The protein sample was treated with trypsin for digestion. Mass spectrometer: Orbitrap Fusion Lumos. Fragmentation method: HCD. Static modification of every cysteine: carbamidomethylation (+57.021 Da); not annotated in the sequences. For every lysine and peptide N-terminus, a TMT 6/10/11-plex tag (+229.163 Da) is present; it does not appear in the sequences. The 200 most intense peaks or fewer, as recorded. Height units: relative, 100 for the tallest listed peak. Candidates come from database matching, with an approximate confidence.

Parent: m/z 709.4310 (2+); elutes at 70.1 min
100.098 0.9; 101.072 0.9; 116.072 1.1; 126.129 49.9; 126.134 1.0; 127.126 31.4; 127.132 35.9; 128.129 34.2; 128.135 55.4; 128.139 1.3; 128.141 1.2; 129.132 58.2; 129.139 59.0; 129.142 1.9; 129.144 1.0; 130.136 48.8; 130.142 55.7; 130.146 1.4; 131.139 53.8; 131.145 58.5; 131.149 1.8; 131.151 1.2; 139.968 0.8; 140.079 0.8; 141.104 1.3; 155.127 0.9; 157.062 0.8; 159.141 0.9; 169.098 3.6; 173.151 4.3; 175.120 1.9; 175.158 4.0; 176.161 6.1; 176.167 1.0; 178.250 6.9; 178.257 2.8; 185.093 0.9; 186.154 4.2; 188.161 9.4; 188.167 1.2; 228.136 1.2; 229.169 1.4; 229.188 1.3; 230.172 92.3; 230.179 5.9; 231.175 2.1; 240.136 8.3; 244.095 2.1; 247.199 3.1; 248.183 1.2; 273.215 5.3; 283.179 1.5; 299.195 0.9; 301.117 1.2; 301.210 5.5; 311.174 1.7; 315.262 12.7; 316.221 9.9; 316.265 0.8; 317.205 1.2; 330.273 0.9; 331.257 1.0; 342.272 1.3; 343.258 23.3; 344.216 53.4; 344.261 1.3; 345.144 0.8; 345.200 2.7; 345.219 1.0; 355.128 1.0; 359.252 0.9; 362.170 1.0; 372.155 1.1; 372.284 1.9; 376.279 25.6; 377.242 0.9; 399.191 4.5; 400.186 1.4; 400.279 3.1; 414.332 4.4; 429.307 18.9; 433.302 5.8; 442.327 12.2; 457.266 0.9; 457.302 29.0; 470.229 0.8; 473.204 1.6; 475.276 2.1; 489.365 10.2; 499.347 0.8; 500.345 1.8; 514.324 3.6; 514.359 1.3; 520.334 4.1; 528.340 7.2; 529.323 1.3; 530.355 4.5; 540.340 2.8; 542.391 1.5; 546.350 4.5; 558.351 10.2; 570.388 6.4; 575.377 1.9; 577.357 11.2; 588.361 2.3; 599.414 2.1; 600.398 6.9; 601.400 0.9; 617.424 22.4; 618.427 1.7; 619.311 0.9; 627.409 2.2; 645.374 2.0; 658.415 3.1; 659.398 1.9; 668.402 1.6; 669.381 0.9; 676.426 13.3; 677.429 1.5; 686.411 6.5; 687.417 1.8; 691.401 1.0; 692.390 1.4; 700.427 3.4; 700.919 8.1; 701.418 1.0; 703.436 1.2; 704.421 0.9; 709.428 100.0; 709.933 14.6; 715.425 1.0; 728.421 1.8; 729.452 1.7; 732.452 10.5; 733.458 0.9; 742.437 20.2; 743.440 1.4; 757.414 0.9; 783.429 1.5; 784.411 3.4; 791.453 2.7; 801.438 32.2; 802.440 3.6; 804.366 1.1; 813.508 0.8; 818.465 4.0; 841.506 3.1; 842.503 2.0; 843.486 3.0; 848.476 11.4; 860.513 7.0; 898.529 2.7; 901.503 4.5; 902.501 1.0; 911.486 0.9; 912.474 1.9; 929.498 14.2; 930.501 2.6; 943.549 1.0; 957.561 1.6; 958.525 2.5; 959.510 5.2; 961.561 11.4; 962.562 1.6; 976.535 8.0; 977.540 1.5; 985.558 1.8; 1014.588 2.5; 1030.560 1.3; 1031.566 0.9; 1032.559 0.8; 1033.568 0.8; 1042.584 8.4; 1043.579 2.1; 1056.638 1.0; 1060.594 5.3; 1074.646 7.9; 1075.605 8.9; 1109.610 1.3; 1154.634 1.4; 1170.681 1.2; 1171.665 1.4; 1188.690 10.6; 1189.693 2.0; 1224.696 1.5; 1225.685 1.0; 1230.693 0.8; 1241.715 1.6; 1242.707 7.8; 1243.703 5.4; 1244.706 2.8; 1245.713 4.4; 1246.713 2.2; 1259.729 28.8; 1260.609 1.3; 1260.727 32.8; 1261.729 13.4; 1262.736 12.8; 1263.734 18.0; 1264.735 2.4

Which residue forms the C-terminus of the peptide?
K, lysine.

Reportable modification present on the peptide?
None.

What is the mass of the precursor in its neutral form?
Multiplying (m/z − 1.00728) by 2 gives a neutral mass of 1416.847 Da.

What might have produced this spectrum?
LVQGDVGSGK
Reliability: 99%

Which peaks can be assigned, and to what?
101.072 imm(Q), 126.129 reporter, 126.134 reporter, 127.126 reporter, 127.132 reporter, 128.129 reporter, 128.135 reporter, 128.139 reporter, 128.141 reporter, 129.132 reporter, 129.139 reporter, 129.142 reporter, 129.144 reporter, 130.136 reporter, 130.142 reporter, 130.146 reporter, 131.139 reporter, 131.145 reporter, 131.149 reporter, 131.151 reporter, 230.172 tag ion, 231.175 tag ion isotope, 301.117 internal QGD, 315.262 a1, 316.265 a1 isotope, 343.258 b1, 344.261 b1 isotope, 359.252 y1-NH3, 376.279 y1, 400.186 internal VQGD, 414.332 a2, 433.302 y2, 442.327 b2, 520.334 y3, 542.391 a3, 570.388 b3, 577.357 y4, 599.414 a4, 627.409 b4, 658.415 y5-H2O, 659.398 y5-NH3, 676.426 y5, 677.429 y5 isotope, 700.427 precursor-H2O^2, 700.919 precursor-NH3^2, 701.418 precursor-NH3^2 isotope, 709.428 precursor^2, 709.933 precursor^2 isotope, 742.437 b5, 743.440 b5 isotope, 791.453 y6, 813.508 a6, 841.506 b6, 842.503 b6 isotope, 848.476 y7, 898.529 b7, 957.561 a8, 958.525 y8-H2O, 959.510 y8-NH3, 976.535 y8, 977.540 y8 isotope, 985.558 b8, 1014.588 a9, 1042.584 b9, 1043.579 b9 isotope, 1075.605 y9

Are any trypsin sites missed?
None.